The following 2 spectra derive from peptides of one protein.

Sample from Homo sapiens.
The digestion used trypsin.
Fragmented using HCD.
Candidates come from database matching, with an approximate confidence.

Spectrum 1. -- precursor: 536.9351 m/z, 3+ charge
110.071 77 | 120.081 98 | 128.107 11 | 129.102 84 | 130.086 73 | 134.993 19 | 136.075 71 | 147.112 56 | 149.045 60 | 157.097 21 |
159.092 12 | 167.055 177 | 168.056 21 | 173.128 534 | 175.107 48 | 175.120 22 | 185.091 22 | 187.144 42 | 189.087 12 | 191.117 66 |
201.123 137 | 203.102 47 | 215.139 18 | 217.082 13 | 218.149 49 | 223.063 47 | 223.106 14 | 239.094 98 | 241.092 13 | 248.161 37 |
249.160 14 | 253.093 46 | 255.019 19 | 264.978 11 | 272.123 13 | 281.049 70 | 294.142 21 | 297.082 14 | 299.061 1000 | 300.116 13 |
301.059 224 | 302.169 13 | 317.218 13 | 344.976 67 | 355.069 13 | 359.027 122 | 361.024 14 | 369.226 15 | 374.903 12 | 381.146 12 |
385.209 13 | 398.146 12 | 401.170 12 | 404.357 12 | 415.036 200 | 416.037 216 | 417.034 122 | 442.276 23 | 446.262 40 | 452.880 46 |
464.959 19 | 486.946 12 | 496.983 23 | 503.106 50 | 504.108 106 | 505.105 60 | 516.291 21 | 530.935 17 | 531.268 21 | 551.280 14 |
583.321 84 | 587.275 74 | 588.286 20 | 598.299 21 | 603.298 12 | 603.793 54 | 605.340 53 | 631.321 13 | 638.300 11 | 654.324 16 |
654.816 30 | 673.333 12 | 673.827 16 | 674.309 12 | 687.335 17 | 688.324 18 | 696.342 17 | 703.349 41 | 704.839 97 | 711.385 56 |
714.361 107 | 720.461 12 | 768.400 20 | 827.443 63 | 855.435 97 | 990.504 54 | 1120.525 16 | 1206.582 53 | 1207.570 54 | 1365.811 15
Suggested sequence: SLTTSQ[Deamidated]YLMHEVAK (firm)
Identified fragments: 147.112 y1, 218.149 y2, 317.218 y3, 446.262 y4, 583.321 y5, 714.361 y6, 827.443 y7, 990.504 y8, 1206.582 y10, 603.793 y10^2, 654.324 y11^2, 704.839 y12^2, 201.123 b2, 302.169 b3, 129.102 y1-18, 130.086 y1-17, 551.280 y9-18^2, 385.209 b4-18, 173.128 a2, 530.935 precursor-18^3, 531.268 precursor-17^3, 398.146 internal MHE, 110.071 immonium H, 136.075 immonium Y

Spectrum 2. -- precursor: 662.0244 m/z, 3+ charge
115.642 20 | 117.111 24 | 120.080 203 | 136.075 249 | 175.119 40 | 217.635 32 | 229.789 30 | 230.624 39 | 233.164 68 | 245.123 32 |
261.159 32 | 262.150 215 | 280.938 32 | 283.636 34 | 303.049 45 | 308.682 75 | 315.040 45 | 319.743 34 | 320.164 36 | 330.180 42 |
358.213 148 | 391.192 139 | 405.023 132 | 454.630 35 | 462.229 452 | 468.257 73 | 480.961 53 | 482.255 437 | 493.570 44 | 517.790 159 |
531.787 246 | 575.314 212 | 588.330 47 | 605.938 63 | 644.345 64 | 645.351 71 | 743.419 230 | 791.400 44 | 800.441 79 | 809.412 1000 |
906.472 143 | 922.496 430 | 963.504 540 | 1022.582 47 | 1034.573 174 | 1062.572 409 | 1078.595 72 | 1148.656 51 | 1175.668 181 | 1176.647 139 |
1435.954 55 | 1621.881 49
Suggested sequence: PVRQYVYGVLFSLAESR (firm)
Identified fragments: 175.119 y1, 262.150 y2, 391.192 y3, 462.229 y4, 575.314 y5, 809.412 y7, 922.496 y8, 1078.595 y10, 644.345 b5, 743.419 b6, 906.472 b7, 963.504 b8, 482.255 b8^2, 1062.572 b9, 531.787 b9^2, 1175.668 b10, 588.330 b10^2, 245.123 y2-17, 791.400 y7-18, 1034.573 a9, 233.164 internal LF-28, 261.159 internal LF, 120.080 immonium F, 136.075 immonium Y

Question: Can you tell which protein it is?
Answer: Constitutive coactivator of PPAR-gamma-like protein 1 (FAM120A, Q9NZB2).

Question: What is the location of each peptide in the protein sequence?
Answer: SLTTSQYLMHEVAK (211-224), PVRQYVYGVLFSLAESR (604-620).

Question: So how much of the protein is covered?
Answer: A total of 31 of 1118 residues (3%).